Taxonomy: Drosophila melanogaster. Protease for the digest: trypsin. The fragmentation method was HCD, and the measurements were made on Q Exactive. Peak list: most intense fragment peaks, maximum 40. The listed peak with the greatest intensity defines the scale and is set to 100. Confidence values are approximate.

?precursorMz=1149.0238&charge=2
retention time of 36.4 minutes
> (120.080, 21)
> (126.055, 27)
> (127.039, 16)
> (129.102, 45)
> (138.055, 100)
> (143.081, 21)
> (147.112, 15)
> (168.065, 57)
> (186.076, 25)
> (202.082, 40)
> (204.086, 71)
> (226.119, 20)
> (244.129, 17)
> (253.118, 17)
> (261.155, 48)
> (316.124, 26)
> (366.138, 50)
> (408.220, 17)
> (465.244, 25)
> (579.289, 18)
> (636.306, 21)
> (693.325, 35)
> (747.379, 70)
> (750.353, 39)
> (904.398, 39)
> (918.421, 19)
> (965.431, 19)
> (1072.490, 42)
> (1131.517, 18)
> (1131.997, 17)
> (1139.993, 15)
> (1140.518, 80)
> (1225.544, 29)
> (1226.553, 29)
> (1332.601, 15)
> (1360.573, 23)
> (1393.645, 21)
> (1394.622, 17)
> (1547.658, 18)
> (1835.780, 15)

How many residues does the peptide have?
Number of residues: 23.

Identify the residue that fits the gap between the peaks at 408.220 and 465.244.
The interval measures 57.024 and matches glycine (G), residue mass 57.021.

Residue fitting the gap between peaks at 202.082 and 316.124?
Spacing 114.042 -> asparagine (N), residue mass 114.043.

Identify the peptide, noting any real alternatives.
NSNFGNNRPAPYSQGGGGGGFNK [firm, 99%]

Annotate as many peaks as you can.
1140.518: p-NH3(2+), 261.155: y2, 129.102: y1-H2O, 1072.490: b10, 202.082: b2, 904.398: b8, 750.353: y9, 693.325: y8, 1226.553: y13 isotope, 1225.544: y13, 316.124: b3, 465.244: y4, 636.306: y7, 1393.645: y15, 120.080: imm F, 965.431: y11, 579.289: y6, 408.220: y3, 244.129: y2-NH3, 1332.601: b12, 147.112: y1

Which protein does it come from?
Heterogeneous nuclear ribonucleoprotein 87F (Hrb87F, P48810), residues 331 to 353.

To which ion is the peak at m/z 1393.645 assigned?
m/z 1393.645, ion y15, the last 15 residues (PAPYSQGGGGGGFNK), charge 1+.